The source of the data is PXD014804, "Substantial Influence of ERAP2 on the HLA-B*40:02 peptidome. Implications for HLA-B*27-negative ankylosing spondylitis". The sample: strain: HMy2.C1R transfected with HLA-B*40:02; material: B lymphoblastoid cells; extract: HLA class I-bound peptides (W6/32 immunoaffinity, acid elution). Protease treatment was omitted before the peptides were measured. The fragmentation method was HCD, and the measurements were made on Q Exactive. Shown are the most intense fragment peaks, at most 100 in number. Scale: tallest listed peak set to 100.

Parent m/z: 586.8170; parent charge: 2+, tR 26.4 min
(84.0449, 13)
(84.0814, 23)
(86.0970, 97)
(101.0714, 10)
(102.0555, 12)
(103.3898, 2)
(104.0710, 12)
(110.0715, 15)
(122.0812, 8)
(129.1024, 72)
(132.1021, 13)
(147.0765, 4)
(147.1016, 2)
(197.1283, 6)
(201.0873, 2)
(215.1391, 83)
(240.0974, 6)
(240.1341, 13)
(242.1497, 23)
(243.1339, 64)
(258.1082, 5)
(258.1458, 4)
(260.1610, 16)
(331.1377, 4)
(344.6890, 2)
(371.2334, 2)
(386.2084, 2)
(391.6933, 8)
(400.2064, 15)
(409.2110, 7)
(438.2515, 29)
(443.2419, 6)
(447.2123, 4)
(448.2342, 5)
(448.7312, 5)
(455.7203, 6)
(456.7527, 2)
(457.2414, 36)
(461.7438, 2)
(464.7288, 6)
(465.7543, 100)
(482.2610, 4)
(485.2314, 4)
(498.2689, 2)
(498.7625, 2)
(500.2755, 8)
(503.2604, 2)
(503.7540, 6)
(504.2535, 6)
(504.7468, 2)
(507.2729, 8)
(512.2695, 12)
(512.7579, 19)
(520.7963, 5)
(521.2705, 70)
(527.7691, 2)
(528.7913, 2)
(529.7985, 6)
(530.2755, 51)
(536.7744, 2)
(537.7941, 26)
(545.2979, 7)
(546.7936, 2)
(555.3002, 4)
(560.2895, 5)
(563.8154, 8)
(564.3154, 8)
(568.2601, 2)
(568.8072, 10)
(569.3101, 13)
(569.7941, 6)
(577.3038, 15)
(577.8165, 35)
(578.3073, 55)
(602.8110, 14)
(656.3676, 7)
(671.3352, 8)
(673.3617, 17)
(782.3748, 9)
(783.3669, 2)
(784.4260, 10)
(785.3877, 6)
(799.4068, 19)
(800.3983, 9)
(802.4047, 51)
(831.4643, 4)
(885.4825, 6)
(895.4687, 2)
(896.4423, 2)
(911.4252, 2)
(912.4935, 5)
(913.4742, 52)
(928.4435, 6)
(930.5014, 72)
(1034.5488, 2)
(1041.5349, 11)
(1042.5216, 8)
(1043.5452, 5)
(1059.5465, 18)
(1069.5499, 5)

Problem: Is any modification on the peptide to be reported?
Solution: Negative.

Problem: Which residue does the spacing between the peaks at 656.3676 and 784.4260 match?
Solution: The step is 128.0584; glutamine (Q) has residue mass 128.0586 and matches it.

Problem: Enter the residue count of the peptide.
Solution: 9 residues long.

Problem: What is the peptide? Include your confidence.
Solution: LEKERQEQL
Chance of being right: 99%

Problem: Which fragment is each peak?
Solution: immonium E-H2O at 84.0449, immonium K-NH3 at 84.0814, immonium L/I at 86.0970, immonium Q at 101.0714, immonium E at 102.0555, y1 at 132.1021, a2 at 215.1391, QE-H2O internal at 240.0974, EK-H2O internal at 240.1341, y2-H2O at 242.1497, b2 at 243.1339, QE internal at 258.1082, EK internal at 258.1458, y2 at 260.1610, b3 at 371.2334, b7-H2O++ at 448.2342, b7-NH3++ at 448.7312, y7-H2O++ at 456.7527, b7++ at 457.2414, y7++ at 465.7543, b4-H2O at 482.2610, b4 at 500.2755, b8-H2O++ at 512.2695, b8-NH3++ at 512.7579, b8++ at 521.2705, y8++ at 530.2755, parent-H2O++ at 577.8165, parent-NH3++ at 578.3073, b5 at 656.3676, y5 at 673.3617, b6 at 784.4260, y6 at 802.4047, a7 at 885.4825, b7-H2O at 895.4687, b7-NH3 at 896.4423, y7-H2O at 912.4935, b7 at 913.4742, y7 at 930.5014, b8 at 1041.5349, y8-NH3 at 1042.5216, y8 at 1059.5465

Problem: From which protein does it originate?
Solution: Nuclear factor erythroid 2-related factor 2 (NFE2L2, Q16236), residues 54 to 62.

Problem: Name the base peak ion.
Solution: m/z 465.7543 is due to y7++, that is, the last 7 residues (KERQEQL), charge 2+.

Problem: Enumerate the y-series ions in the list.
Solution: y1, y2, y5, y6, y7 and y8.